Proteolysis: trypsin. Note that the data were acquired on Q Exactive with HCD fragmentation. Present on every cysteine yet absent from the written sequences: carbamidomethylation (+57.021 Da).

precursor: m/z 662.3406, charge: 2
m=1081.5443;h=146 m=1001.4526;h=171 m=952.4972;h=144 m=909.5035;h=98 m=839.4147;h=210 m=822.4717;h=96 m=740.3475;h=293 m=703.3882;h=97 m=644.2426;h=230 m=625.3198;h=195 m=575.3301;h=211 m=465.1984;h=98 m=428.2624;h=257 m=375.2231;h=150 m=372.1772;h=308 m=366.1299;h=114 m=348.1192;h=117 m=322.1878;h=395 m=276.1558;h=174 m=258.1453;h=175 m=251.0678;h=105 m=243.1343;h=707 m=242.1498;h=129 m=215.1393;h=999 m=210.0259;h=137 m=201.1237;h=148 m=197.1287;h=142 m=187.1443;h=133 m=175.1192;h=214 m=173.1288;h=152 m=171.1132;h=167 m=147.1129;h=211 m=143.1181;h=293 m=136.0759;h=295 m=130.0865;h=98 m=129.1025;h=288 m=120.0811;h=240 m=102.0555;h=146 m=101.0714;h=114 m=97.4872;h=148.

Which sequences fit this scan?
* LEELVDSYVEK: high, 99%

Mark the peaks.
- y1, 147.1129
- y2, 276.1558
- y3, 375.2231
- y5, 625.3198
- y6, 740.3475
- y7, 839.4147
- y8, 952.4972
- y9, 1081.5443
- b2, 243.1343
- b3, 372.1772
- y1-H2O, 129.1025
- y1-NH3, 130.0865
- y2-H2O, 258.1453
- a2, 215.1393
- internal DSY-H2O, 348.1192
- internal DSY, 366.1299
- internal VDSY, 465.1984
- imm(E), 102.0555
- imm(Y), 136.0759

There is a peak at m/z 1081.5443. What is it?
Peak m/z 1081.5443 -> y9: the last 9 residues (ELVDSYVEK), charge 1+.

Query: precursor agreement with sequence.
Since the calculated m/z is 662.3376, the error works out to +4.6 ppm.